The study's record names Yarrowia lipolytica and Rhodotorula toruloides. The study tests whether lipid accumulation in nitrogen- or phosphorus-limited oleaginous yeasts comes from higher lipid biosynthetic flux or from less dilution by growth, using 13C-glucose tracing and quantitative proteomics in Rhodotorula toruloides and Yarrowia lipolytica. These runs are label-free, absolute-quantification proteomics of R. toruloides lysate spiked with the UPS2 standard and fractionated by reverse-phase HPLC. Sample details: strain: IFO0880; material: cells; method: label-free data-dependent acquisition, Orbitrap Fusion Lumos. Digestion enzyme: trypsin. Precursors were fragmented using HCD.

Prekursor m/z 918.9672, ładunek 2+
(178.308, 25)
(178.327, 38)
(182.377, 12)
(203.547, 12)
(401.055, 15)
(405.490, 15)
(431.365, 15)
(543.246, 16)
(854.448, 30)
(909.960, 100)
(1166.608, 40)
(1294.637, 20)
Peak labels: 1166.608 [y11] | 854.448 [y15^2] | 543.246 [b4] | 1294.637 [b11] | 909.960 [parent-H2O^2]
Sequence: ERQEQPQAQAQPLSAR - 90%
Modified residues: none
Molecular formula: C75H125N27O27
Calculated monoisotopic mass: 1835.9238 Da
Share of listed intensity explained: 61%
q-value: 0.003
Precursor neutral mass: 1835.920 Da